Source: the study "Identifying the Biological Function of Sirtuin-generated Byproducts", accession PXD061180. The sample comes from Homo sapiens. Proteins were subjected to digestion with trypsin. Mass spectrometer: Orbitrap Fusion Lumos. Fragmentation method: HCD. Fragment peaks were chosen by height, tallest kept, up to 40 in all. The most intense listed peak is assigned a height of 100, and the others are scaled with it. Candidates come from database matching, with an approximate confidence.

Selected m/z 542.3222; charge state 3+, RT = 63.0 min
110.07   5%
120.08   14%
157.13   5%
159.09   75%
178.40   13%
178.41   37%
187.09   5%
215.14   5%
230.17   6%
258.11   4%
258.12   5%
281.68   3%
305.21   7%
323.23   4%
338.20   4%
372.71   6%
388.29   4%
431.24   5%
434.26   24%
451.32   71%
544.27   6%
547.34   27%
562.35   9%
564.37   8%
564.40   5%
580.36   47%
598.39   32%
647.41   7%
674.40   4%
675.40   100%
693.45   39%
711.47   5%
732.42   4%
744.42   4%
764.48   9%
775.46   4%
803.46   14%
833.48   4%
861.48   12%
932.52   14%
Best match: (tmtpro)-ELQWALEK(tmtpro) (very strong, 99%)
PTMs: a TMTpro tag on the N-terminus and a TMTpro tag on K8
Theoretical neutral mass: 1623.9481 Da
Backbone bonds with an ion: 7 of 7
From protein: A-kinase anchor protein 9 (AKAP9, Q99996)
Position in protein: 3219-3226
Protein's organism: Homo sapiens
Precursor neutral mass: 1623.945 Da
Order taken from the database: none
Marked peaks:
  159.09 Imm-W
  258.12 internal WA
  281.68 y2-H2O²⁺
  305.21 whole tag
  434.26 b1
  451.32 y1
  547.34 b2
  562.35 y2-H2O
  580.36 y2
  647.41 a3
  675.40 b3
  693.45 y3
  764.48 y4
  833.48 a4
  861.48 b4
  932.52 b5